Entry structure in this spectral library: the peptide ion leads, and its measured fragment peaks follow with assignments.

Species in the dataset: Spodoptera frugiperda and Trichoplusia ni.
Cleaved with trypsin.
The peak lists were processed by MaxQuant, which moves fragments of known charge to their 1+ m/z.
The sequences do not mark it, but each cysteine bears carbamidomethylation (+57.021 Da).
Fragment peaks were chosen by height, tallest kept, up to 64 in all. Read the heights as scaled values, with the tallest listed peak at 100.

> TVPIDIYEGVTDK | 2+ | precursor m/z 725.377
120.081 5
129.103 4 y1-H2O
140.662 2
141.814 2
144.143 2
144.880 2
147.113 6 y1
173.128 37 a2
178.210 11
183.150 45 internal PI-CO
185.165 5
201.124 5 b2
207.999 3
211.145 12 internal PI
212.103 9
215.545 3
225.528 3
239.096 5
299.063 27
302.145 3
326.171 25 internal PID
355.071 9
359.028 12
363.190 5 y3
407.180 3
411.264 4 b4
415.037 4
419.225 4
439.258 4 internal PIDI
519.281 14 y5
555.084 3
648.319 9 y6
788.379 3
811.383 32 y7
868.411 3
924.469 21 y8
948.542 5
998.878 3
1034.462 4
1039.495 100 y9
1152.591 20 y10
1153.575 11
1249.632 77 y11
Estimated confidence: 99%

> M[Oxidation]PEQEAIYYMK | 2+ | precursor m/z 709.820
125.219 10
129.103 32 y1-H2O
130.086 24 y1-NH3
136.076 89 imm Y
147.113 67 y1
154.672 13
178.238 34
181.097 21 b2-CH4SO
201.671 15
245.095 22 b2
254.117 14
278.153 100 y2
286.178 15
308.577 16
374.136 16 b3
425.222 25
441.215 23 y3
604.284 61 y4
702.257 17
751.364 18 b7-CH4SO
788.400 26 y6
815.364 23 b7
958.502 28
1028.477 26 y8-NH3
1045.517 29 y8
1095.562 30
1271.612 22 y10
1354.639 96
Estimated confidence: 99%

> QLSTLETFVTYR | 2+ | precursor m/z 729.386
120.081 7 imm F
129.066 5
129.102 9
130.065 9
136.076 11 imm Y
140.438 5
147.113 15
157.097 6
157.623 6
157.959 6
159.092 89
175.119 10 y1
187.087 6
196.145 12
197.128 24
199.181 23
214.155 34 a2
218.151 10
226.154 7
240.098 7
243.134 11
244.165 44
259.197 8
270.183 25
331.196 14
331.236 29
382.199 8
395.192 12
399.225 80
426.237 7
469.313 13
470.260 27
498.559 7
499.287 100
512.307 14
538.308 8 y4
583.341 11
622.816 10
656.367 39
686.442 41
712.427 60
786.420 15 y6
915.459 60 y7
963.742 7
1028.553 13 y8
1129.586 9 y9
1130.602 10
1216.616 82 y10
1439.736 28
Estimated confidence: 99%

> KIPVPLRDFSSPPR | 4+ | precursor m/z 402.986
120.081 45 imm F
129.103 15
143.118 2
158.092 2 y1-NH3
169.134 7
171.113 2
175.119 13 y1
178.206 1
178.234 3
181.134 3
185.116 3 y3 2+
186.091 5
197.130 4
197.147 2
197.164 3
201.123 2
205.660 3
224.176 3 b2-H2O
229.129 2
231.113 1
242.187 4 b2
249.124 54
255.145 2 y2-NH3
257.124 2
272.172 12 y2
277.119 49
286.151 3
303.176 2
322.211 3 b3-NH3
339.238 4 b3
343.174 5
352.197 2 y3-NH3
360.199 26
369.225 19 y3
376.186 4
414.209 4
420.994 8
431.236 65
438.309 2 b4
456.257 5 y4
482.272 2 internal PLRD
513.279 3
530.305 100
601.342 2
641.336 7
659.348 26
678.391 2 internal PVPLRD
698.361 6
785.394 2
797.465 2
803.401 2
825.464 3
894.484 10
912.493 3
981.521 2
999.524 2
1074.568 5 y9
1135.602 9
1153.613 3 y10-H2O
1171.622 34 y10
Estimated confidence: 99%

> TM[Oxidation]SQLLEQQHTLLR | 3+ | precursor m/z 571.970
120.081 20
126.055 16
129.066 2
129.103 2
136.076 3
140.104 2
147.112 3
150.055 4
151.063 5
151.781 2
157.098 3
159.078 2
171.077 3
175.119 12 y1
185.093 4 b2-CH4SO
187.144 4
188.103 14
197.129 3
198.087 14
214.053 16
215.139 13
216.098 37
227.103 10
244.165 11
249.091 14 b2
255.098 77
261.160 3
288.203 5 y2
311.172 3
318.114 3 b3-H2O
318.183 6
329.184 12
356.161 14
374.172 40
384.155 11
401.288 3 y3
402.167 80
412.220 12
430.233 3
439.753 4 y7-NH3 2+
487.256 5
502.339 9 y4
515.252 16
539.296 3
544.967 3
550.292 3
561.289 3
600.346 83
639.396 15 y5
681.381 10 y11-NH3 2+
689.898 4 y11 2+
713.434 24
733.408 14 y12 2+
733.917 15
767.457 5 y6
814.478 100
824.464 12
895.514 15 y7
927.565 33
1024.552 14 y8
1025.575 3
1137.639 34 y9
1142.571 93
1250.732 14 y10
Estimated confidence: 99%